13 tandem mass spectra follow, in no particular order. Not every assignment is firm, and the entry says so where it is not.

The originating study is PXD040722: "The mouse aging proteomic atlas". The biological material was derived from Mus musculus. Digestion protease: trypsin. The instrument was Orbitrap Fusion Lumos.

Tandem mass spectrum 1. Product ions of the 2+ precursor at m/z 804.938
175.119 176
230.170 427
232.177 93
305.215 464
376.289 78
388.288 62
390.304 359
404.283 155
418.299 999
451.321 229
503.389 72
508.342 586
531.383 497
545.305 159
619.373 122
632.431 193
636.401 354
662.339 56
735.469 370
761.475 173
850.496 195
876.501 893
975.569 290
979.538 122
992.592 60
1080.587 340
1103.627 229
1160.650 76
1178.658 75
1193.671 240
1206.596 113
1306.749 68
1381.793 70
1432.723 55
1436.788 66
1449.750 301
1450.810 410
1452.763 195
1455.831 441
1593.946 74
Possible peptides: unknown
Observed mass: 1607.861 Da

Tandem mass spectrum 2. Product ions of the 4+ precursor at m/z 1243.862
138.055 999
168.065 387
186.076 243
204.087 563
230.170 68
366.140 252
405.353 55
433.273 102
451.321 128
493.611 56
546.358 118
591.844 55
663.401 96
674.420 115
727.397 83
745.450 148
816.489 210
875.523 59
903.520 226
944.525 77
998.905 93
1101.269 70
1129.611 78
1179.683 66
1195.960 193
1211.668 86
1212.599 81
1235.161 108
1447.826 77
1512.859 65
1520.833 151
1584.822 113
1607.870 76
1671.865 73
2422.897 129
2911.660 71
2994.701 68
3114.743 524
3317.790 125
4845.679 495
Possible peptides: unknown
Observed mass: 4971.419 Da

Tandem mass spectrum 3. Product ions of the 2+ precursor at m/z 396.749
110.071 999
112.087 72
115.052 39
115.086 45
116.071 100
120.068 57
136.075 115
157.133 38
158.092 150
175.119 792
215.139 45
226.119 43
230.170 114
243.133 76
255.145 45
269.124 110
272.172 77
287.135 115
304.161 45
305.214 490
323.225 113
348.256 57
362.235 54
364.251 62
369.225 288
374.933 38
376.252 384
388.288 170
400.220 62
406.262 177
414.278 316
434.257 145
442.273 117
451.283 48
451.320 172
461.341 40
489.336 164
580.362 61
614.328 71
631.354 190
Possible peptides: not identified
Observed mass: 791.483 Da

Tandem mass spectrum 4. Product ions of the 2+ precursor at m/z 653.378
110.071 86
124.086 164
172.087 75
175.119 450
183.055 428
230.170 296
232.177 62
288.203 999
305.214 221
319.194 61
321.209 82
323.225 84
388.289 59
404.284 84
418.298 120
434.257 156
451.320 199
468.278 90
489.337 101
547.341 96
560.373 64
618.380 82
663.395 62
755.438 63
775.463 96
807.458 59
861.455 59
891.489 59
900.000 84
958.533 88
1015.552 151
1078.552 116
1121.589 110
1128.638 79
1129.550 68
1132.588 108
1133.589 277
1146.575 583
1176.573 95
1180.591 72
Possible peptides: unidentified
Observed mass: 1304.741 Da

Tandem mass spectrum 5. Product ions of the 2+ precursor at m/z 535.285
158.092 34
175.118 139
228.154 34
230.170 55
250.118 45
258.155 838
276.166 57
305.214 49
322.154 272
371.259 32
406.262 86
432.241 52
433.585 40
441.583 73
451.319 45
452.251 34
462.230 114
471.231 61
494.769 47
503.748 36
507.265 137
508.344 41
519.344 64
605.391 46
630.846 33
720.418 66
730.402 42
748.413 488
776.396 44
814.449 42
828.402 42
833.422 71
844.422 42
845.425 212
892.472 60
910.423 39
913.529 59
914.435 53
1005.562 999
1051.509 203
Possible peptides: none found
Observed mass: 1068.555 Da

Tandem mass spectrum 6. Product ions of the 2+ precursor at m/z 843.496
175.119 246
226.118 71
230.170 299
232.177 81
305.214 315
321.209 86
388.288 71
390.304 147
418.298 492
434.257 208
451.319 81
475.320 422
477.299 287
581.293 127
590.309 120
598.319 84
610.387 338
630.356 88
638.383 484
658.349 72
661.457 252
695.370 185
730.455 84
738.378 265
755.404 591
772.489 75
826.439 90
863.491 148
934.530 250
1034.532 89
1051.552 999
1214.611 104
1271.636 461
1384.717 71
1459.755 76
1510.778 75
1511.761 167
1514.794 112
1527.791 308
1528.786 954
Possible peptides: no confident match
Observed mass: 1684.977 Da

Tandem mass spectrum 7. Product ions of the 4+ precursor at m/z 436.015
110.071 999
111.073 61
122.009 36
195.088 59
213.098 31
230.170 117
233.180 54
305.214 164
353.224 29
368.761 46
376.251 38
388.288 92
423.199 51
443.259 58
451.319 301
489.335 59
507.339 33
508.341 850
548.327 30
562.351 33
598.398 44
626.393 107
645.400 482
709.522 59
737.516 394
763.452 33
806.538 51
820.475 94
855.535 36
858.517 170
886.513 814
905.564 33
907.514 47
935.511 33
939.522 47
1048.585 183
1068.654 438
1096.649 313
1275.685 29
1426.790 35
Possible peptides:
1) [+304.2071]-K[+304.2071]C[+45.9877]PLHGK[+304.2071] - 75%
Observed mass: 1740.031 Da
Peaks accounted for:
| m/z | ion |
|---|---|
| 110.07 | H immonium |
| 111.07 | H immonium isotope |
| 195.09 | int. HG |
| 305.21 | intact tag |
| 451.32 | y1 |
| 508.34 | y2 |
| 645.40 | y3 |
| 709.52 | a1 |
| 737.52 | b1 |
| 855.54 | y5 |
| 858.52 | a2 |
| 886.51 | b2 |
| 1068.65 | a4 |
| 1096.65 | b4 |

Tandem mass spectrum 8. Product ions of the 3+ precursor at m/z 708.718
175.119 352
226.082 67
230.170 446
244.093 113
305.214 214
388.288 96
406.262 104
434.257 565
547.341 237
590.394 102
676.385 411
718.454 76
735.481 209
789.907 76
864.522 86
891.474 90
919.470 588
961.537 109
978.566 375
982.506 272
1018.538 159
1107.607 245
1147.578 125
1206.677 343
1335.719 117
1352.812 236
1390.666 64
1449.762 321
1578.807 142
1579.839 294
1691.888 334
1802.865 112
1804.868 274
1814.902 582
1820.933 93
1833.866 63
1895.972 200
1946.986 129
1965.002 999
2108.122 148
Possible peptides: unassigned
Observed mass: 2123.132 Da

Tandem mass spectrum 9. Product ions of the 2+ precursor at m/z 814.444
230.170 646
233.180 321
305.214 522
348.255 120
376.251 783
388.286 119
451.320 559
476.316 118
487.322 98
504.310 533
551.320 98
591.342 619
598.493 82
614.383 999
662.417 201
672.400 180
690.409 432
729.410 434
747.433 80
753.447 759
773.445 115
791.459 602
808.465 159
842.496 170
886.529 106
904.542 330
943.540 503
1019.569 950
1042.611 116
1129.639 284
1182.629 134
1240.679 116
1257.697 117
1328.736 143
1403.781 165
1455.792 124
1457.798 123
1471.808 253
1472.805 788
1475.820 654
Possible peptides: not identified
Observed mass: 1626.873 Da

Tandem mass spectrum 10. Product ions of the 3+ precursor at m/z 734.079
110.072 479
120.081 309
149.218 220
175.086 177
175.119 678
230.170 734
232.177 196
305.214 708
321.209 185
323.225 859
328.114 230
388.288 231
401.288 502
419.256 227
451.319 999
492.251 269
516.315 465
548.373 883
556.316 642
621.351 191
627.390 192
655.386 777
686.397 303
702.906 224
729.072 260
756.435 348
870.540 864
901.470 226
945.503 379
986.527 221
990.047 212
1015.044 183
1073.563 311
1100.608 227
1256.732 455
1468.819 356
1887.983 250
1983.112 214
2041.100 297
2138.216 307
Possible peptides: no confident match
Observed mass: 2199.215 Da

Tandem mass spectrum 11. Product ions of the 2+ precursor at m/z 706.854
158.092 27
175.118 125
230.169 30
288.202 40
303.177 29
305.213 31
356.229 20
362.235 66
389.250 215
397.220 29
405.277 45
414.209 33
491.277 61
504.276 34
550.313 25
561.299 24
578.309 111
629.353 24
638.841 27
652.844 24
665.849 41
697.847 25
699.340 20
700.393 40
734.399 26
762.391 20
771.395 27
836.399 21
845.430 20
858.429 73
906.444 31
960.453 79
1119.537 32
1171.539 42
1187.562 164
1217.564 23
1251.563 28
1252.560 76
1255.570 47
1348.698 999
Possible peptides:
1) [TMTpro]-GESPSM[Oxidation]DTLR - 99%
Modifications: a TMTpro tag on the N-terminus and oxidation on M6
Protein: Collagen, type XXII, alpha 1 (Col22a1, E9Q7P1)
Observed mass: 1411.693 Da
Peaks accounted for:
| m/z | ion |
|---|---|
| 158.09 | y1-NH3 |
| 175.12 | y1 |
| 288.20 | y2 |
| 305.21 | intact tag |
| 362.24 | b1 |
| 389.25 | y3 |
| 491.28 | b2 |
| 504.28 | y4 |
| 550.31 | a3 |
| 578.31 | b3 |
| 697.85 | precursor-H2O++ |
| 734.40 | a5 |
| 762.39 | b5 |
| 771.40 | y7-CH4SO |
| 845.43 | b6-CH4SO |
| 858.43 | y8-CH4SO |
| 960.45 | b7-CH4SO |

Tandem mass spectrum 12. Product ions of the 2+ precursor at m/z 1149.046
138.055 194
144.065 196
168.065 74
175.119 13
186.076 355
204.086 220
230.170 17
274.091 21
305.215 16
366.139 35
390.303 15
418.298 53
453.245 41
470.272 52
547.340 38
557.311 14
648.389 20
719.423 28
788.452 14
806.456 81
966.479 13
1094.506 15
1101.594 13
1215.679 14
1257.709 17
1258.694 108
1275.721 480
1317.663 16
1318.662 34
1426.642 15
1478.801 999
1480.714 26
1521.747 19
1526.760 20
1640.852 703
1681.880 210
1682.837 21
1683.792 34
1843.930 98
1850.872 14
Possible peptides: none found
Observed mass: 2296.077 Da

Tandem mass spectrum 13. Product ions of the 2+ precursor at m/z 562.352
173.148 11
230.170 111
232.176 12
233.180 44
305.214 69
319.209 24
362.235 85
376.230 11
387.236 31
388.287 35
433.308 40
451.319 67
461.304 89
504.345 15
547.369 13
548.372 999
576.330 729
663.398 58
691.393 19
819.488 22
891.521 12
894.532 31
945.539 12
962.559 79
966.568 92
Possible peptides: none found
Observed mass: 1122.689 Da